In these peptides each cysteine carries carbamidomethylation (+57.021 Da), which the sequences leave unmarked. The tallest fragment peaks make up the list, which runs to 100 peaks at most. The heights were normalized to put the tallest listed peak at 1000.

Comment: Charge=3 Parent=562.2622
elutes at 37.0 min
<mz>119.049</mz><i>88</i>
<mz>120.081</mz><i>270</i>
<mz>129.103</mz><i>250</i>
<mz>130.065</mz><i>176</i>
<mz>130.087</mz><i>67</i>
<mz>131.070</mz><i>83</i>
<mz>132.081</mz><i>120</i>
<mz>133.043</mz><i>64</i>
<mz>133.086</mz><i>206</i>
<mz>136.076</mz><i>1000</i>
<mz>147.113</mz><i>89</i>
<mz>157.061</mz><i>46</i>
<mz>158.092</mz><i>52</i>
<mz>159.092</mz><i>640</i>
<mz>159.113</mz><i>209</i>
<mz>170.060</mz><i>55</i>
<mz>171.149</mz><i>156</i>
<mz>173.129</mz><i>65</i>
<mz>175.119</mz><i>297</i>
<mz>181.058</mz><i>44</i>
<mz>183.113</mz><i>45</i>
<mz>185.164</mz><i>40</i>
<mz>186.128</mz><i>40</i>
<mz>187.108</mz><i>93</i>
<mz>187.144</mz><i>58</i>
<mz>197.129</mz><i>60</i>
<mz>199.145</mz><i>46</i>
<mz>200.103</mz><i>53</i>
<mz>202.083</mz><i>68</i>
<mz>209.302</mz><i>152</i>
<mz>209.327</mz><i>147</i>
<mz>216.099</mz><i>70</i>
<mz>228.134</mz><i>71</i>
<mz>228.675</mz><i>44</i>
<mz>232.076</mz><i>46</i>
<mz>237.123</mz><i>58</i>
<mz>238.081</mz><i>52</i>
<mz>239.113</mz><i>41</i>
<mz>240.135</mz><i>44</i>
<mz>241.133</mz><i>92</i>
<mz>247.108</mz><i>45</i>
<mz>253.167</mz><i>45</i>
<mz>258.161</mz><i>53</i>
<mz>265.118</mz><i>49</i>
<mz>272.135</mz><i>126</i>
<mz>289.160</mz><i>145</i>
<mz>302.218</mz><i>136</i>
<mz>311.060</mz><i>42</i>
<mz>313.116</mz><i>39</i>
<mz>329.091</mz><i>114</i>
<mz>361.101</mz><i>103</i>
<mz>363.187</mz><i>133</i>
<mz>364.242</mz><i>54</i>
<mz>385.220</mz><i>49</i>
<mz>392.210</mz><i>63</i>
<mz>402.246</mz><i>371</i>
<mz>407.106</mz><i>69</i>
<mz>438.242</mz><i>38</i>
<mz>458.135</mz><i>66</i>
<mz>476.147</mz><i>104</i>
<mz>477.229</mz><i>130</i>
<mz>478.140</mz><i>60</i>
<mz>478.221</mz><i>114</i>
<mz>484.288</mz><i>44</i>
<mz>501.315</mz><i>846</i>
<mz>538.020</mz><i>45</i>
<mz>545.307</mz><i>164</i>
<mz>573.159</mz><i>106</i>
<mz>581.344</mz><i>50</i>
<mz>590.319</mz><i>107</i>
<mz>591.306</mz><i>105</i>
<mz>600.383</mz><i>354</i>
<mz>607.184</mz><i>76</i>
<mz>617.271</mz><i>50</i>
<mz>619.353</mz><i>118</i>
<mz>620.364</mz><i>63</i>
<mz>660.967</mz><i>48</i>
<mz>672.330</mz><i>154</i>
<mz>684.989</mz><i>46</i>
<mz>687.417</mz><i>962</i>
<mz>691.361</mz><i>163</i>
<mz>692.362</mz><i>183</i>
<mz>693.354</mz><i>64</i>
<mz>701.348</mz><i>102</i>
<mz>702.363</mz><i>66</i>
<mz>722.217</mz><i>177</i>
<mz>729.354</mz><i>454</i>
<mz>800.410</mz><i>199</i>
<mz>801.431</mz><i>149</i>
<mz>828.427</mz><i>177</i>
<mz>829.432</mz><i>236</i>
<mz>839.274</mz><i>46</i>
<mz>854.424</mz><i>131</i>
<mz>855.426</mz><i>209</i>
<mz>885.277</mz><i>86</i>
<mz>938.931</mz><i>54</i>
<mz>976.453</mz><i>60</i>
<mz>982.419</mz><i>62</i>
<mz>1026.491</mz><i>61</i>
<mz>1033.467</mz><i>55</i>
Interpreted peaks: 136.076 imm. Y, 687.417 y6, 501.315 y4, 402.246 y3, 600.383 y5, 175.119 y1, 722.217 b6, 289.160 y2, 272.135 y2-NH3, 476.147 int S[Formyl]CAE, 885.277 b7, 607.184 b5, 407.106 b3, 133.043 imm. C(cam), 478.140 b4, 158.092 y1-NH3, 385.220 y3-NH3, 484.288 y4-NH3
Putative IDs:
* MS[Formyl]CAEDYLSVVLNR (prob. 0.50)
* [Formyl]-MSCAEDYLSVVLNR (prob. 0.35)
* something unlisted (prob. 0.15)
The site of the modification is ambiguous.
Precursor neutral mass: 1683.765 Da

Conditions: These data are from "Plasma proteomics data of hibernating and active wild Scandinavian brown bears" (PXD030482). In terms of species, the sample is from Ursus arctos arctos. Recorded for this sample: material: blood plasma (EDTA); extract: 50K MWCO filter permeate. The digestion used trypsin. The spectra come from Q Exactive HF, and fragmentation was by HCD.